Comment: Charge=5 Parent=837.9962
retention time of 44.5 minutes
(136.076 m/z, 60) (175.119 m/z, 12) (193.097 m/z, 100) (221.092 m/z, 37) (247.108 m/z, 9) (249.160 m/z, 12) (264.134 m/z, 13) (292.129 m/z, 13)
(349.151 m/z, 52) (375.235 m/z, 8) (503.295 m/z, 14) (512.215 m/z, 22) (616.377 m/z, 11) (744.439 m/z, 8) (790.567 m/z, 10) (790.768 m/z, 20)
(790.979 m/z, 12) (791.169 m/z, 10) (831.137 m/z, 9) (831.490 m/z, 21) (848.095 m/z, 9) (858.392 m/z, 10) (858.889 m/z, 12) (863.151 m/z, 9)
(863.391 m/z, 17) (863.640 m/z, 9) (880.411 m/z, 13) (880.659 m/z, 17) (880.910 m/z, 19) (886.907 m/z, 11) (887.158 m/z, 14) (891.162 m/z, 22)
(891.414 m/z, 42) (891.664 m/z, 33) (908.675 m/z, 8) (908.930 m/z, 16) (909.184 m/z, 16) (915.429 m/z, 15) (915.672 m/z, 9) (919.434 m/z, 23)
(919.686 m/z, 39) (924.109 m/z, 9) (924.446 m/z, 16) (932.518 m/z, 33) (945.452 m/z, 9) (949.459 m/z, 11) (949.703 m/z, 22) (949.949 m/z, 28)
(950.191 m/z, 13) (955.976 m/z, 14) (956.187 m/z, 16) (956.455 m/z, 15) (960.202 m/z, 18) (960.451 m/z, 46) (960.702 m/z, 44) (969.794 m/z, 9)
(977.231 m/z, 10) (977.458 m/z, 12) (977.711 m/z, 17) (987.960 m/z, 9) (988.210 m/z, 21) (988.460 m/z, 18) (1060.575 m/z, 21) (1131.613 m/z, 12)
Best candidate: GYQYILEC[Carbamidomethyl]DHHGGDYK[Carbamyl]HWREWGSHAQTSQIQSIR
P(correct): 30%
Observed mass: 4184.945 Da
Assignments: 136.076 immonium Y, 175.119 y1+, 193.097 a2+, 221.092 b2+, 349.151 b3+, 375.235 y3+, 503.295 y4+, 512.215 b4+, 616.377 y5+, 744.439 y6+, 924.109 y23+++, 924.446 y23+++ M+1, 932.518 y8+, 969.794 y24+++, 1060.575 y9+, 1131.613 y10+

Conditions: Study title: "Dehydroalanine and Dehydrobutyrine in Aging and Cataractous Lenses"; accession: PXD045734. The sample material stems from Homo sapiens. Conditions of this sample: material: lens fiber cells; extract: urea-soluble fraction; lens region: inner nucleus. The digest was prepared with trypsin. How were the spectra acquired? On Q Exactive, using HCD.